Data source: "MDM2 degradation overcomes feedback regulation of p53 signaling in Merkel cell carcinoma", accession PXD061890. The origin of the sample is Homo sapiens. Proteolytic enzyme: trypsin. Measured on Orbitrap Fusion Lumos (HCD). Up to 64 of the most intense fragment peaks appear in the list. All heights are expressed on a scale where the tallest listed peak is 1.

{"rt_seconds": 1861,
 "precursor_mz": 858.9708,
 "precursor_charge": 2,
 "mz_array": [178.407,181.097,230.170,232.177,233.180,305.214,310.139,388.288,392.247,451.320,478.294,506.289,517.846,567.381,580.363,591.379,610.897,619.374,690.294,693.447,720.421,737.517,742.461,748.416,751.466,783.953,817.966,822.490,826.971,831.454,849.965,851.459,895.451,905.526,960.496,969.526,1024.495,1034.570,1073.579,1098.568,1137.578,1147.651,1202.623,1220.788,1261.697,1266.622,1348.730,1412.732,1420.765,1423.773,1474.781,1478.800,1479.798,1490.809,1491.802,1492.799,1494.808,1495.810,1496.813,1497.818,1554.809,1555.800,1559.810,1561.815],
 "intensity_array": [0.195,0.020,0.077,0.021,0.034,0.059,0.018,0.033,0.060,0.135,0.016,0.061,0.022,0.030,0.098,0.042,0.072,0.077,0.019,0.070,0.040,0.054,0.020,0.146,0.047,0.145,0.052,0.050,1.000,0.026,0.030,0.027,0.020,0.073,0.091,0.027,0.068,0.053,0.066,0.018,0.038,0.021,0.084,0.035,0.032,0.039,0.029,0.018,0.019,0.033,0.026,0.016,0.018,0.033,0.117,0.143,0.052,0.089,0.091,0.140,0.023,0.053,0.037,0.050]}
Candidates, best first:
1. (tmtpro)-SNLEM(ox)EIEK(tmtpro): 99%
Modified residues: a TMTpro tag on the N-terminus, oxidation on M5 and a TMTpro tag on K9
Chemical formula: C61[13C]14H127N13[15N]4O25S
Intensity explained: 57%
Measured neutral mass: 1715.927 Da
Interpreted peaks: parent-CH4SO++ at 826.971, b4 at 748.416, y1 at 451.320, y2 at 580.363, b6-CH4SO at 960.496, b8-CH4SO at 1202.623, b3 at 619.374, y5-CH4SO at 905.526, y3 at 693.447, b6 at 1024.495, b7-CH4SO at 1073.579, b2 at 506.289, b1 at 392.247, cleaved tag at 305.214, y6-CH4SO at 1034.570, y4 at 822.490, a3 at 591.379, a4 at 720.421, b8 at 1266.622, b7 at 1137.578, y8-CH4SO at 1261.697, parent-H2O++ at 849.965, y5 at 969.526, b5-CH4SO at 831.454, y7-CH4SO at 1147.651, b5 at 895.451, y6 at 1098.568, a2 at 478.294